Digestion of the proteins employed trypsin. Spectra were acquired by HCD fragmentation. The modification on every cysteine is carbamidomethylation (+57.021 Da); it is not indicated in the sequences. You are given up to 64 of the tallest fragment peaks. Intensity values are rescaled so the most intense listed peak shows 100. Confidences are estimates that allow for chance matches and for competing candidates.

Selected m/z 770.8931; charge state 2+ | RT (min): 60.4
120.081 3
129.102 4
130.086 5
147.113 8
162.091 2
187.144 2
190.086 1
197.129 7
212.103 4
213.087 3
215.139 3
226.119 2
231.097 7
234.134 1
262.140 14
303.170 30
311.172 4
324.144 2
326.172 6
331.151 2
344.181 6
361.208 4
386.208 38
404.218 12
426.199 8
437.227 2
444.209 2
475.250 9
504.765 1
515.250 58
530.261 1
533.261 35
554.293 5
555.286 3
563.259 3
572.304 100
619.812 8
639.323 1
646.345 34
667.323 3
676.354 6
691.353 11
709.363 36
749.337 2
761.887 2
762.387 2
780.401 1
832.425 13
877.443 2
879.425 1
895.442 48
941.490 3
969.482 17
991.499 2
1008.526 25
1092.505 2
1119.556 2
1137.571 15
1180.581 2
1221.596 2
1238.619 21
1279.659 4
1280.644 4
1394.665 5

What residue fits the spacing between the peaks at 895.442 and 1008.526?
For a gap of 113.084, the match is leucine or isoleucine (L/I), with residue mass 113.084.

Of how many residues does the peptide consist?
The peptide is 12 residues long.

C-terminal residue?
Residue: lysine (K).

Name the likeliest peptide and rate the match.
[+42.0106]-FITEIWHPNVDK, probability 0.99

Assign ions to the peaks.
y1 at 147.113 | y2 at 262.140 | y3 at 361.208 | y4 at 475.250 | y5 at 572.304 | y6 at 709.363 | y7 at 895.442 | y8 at 1008.526 | y8++ at 504.765 | y9 at 1137.571 | y10 at 1238.619 | y10++ at 619.812 | y11++ at 676.354 | b1 at 190.086 | b2 at 303.170 | b3 at 404.218 | b4 at 533.261 | b5 at 646.345 | b6 at 832.425 | b7 at 969.482 | b9 at 1180.581 | b10 at 1279.659 | b11 at 1394.665 | y1-H2O at 129.102 | y1-NH3 at 130.086 | y3-NH3 at 344.181 | y5-H2O at 554.293 | y6-H2O at 691.353 | y8-NH3 at 991.499 | y9-H2O at 1119.556 | y10-NH3 at 1221.596 | b3-H2O at 386.208 | b4-H2O at 515.250 | a1 at 162.091 | a7 at 941.490 | p-H2O++ at 761.887 | p-NH3++ at 762.387 | internal IT-CO at 187.144 | internal IT-H2O at 197.129 | internal PN at 212.103 | internal TE-H2O at 213.087 | internal IT at 215.139 | internal TE at 231.097 | internal PNV at 311.172 | internal WH at 324.144 | internal PNVD at 426.199 | internal IWH at 437.227 | internal TEIW at 530.261 | imm. F at 120.081

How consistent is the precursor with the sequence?
Theoretical m/z = 770.8934, thus error = -0.3 ppm.

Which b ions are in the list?
b1, b2, b3, b4, b5, b6, b7, b9, b10 and b11.

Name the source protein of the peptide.
Ubiquitin-conjugating enzyme E2 G1 (UBE2G1, P62253), residues 74 to 85.

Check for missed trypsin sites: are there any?
Zero.